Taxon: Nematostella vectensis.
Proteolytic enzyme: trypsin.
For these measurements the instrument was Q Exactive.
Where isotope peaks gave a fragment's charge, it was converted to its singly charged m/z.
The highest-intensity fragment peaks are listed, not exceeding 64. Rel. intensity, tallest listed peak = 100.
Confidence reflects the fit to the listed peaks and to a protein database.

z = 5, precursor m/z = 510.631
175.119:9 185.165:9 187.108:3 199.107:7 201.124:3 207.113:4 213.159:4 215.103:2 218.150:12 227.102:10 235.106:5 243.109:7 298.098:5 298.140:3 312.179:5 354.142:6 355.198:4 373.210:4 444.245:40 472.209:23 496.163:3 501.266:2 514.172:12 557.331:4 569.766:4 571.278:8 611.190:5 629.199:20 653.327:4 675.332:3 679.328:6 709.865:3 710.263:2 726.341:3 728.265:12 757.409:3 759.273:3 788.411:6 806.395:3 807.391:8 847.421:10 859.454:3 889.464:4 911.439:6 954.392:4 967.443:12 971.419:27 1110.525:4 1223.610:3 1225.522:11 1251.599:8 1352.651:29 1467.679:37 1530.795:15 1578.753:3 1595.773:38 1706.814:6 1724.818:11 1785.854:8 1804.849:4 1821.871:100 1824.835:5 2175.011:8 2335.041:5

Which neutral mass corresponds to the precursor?
(m/z − 1.00728) × 5 = 2548.119 Da.

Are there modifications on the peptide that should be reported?
Yes, report carbamidomethylation on C3 and carbamidomethylation on C18.

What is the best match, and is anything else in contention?
  VDC[+57.0215]HTDPEKDGYREYLVC[+57.0215]HR (99%)

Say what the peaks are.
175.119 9 y1
185.165 9 int LV-CO
187.108 3 a2
199.107 7 int PE-CO
201.124 3 ?
207.113 4 ?
213.159 4 int LV
215.103 2 b2
218.150 12 ?
227.102 10 int PE
235.106 5 ?
243.109 7 ?
298.098 5 int C[+57.0215]H
298.140 3 ?
312.179 5 y2
354.142 6 int HTD
355.198 4 int PEK
373.210 4 ?
444.245 40 ?
472.209 23 y3
496.163 3 ?
501.266 2 ?
514.172 12 int DC[+57.0215]HT
557.331 4 ?
569.766 4 ?
571.278 8 y4
611.190 5 ?
629.199 20 ?
653.327 4 ?
675.332 3 ?
679.328 6 ?
709.865 3 ?
710.263 2 b6-H2O
726.341 3 ?
728.265 12 b6
757.409 3 ?
759.273 3 ?
788.411 6 ?
806.395 3 ?
807.391 8 ?
847.421 10 y6
859.454 3 ?
889.464 4 ?
911.439 6 y14²⁺
954.392 4 ?
967.443 12 ?
971.419 27 ?
1110.525 4 ?
1223.610 3 ?
1225.522 11 y19²⁺
1251.599 8 ?
1352.651 29 y10
1467.679 37 y11
1530.795 15 ?
1578.753 3 y12-NH3
1595.773 38 y12
1706.814 6 y13-H2O
1724.818 11 y13
1785.854 8 ?
1804.849 4 y14-NH3
1821.871 100 y14
1824.835 5 ?
2175.011 8 y17
2335.041 5 y18

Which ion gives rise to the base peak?
The ion y14 accounts for m/z 1821.871: the last 14 residues (PEKDGYREYLVCHR), charge 1+.

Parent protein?
Uncharacterized protein (NEMVEDRAFT_v1g243872, A7SA07), residues 16 to 35.

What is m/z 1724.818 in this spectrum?
At m/z 1724.818: y13, corresponding to the last 13 residues (EKDGYREYLVCHR), charge 1+.

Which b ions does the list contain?
b2 and b6.